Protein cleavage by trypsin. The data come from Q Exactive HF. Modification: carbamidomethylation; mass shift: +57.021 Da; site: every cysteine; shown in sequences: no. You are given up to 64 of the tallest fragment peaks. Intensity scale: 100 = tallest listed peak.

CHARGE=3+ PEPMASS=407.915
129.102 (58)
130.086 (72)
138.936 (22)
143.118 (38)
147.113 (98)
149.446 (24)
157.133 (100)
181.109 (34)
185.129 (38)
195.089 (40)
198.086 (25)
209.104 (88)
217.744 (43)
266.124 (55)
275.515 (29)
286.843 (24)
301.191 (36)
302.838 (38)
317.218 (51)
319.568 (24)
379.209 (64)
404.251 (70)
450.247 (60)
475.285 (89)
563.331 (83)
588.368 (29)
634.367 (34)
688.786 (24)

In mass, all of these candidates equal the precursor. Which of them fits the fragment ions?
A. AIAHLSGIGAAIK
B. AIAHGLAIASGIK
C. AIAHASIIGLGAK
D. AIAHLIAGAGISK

B.

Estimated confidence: firm
Marked peaks: 129.10: y1-18 | 130.09: y1-17 | 147.11: y1 | 157.13: a2 | 181.11: int(AH-28) | 185.13: b2 | 195.09: int(HG) | 209.10: int(AH) | 266.12: int(AHG) | 317.22: y3 | 379.21: int(IAHG) | 404.25: y4 | 450.25: b5 | 475.29: y5 | 563.33: b6 | 588.37: y6 | 634.37: b7